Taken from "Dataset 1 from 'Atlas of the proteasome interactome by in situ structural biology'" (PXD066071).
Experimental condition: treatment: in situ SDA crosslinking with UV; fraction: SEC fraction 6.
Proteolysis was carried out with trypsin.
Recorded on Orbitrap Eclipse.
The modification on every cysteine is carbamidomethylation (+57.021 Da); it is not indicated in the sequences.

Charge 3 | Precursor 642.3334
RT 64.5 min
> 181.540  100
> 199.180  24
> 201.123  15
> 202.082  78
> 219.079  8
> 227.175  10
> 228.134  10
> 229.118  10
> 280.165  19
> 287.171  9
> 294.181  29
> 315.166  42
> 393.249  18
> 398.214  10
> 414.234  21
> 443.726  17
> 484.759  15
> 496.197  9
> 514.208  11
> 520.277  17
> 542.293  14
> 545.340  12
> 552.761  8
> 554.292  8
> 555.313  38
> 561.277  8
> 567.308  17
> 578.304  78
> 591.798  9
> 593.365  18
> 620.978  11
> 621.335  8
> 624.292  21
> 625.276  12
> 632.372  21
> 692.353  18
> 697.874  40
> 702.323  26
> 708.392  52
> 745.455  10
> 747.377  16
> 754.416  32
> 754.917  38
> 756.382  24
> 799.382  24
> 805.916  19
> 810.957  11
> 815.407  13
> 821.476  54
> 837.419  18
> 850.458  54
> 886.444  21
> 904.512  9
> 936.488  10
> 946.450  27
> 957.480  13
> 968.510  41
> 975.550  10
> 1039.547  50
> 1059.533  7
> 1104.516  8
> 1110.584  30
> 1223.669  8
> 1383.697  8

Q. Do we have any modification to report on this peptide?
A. Yes. The peptide carries the following: oxidation on M10.

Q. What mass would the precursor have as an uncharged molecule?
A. Mass (neutral) 1923.978 Da, computed as (m/z − 1.00728) × 3.

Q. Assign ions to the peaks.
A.
y2	294.181
y3	393.249
y5	593.365
y6	708.392
y7	821.476
y8	968.510
y8++	484.759
y9	1039.547
y9++	520.277
y10	1110.584
y11	1223.669
y12	1383.697
y12++	692.353
y13++	756.382
y14++	805.916
b2	202.082
b3	315.166
b4	414.234
b5	542.293
b6	702.323
b7	815.407
b8	886.444
b9	957.480
b10	1104.516
y8-CH4SO	904.512
y9-CH4SO	975.550
y13-H2O++	747.377
a3	287.171
int TV	201.123
int AM[Oxidation]	219.079
int NI	228.134
int LD	229.118

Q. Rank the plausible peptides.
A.
1. SNIVQCLAAM[Oxidation]LDTVVFK, 0.99

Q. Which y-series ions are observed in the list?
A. y2, y3, y5, y6, y7, y8, y9, y10, y11, y12, y13 and y14.

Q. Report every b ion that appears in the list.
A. b2, b3, b4, b5, b6, b7, b8, b9 and b10.

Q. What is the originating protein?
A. 26S proteasome non-ATPase regulatory subunit 14 (PSMD14, O00487), residues 294 to 310.